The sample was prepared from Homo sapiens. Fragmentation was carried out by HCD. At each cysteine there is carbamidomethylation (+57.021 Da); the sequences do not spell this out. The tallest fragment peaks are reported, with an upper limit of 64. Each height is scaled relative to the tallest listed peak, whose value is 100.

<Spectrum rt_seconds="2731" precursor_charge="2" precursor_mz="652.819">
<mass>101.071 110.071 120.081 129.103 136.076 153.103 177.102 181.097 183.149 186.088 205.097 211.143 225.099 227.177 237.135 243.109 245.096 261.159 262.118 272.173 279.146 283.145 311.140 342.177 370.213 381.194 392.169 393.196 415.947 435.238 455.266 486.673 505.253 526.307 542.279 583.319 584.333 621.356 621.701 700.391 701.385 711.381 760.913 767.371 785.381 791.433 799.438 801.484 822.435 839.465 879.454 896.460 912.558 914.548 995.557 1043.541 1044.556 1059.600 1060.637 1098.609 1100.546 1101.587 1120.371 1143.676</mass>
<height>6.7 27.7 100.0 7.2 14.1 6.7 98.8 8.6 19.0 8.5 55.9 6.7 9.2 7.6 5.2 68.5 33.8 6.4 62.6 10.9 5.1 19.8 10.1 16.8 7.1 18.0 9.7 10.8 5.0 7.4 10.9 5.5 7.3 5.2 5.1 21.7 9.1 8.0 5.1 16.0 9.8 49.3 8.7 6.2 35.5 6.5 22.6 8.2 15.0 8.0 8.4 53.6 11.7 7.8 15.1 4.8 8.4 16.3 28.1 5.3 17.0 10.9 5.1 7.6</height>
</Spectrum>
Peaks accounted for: 120.081 immonium F, 177.102 a2, 243.109 y2, 262.118 b3, 205.097 b2, 896.460 y10, 711.381 y8, 110.071 immonium H, 583.319 y6, 1100.546 y12, 342.177 y3, 455.266 y4, 225.099 y2-H2O, 186.088 internal-GQ, 101.071 immonium Q, 237.135 internal-VH
Peptide matches:
1. GFGFGQGAGALVHS, 0.90
Chemical formula: C59H85N17O17
Calculated monoisotopic mass: 1303.6309 Da
Intensity explained: 54%
Bond coverage: 8 of 13
Residues whose order the peaks leave open: G1-F2, G5-Q6, G7-A8, G9-A10, H13-S14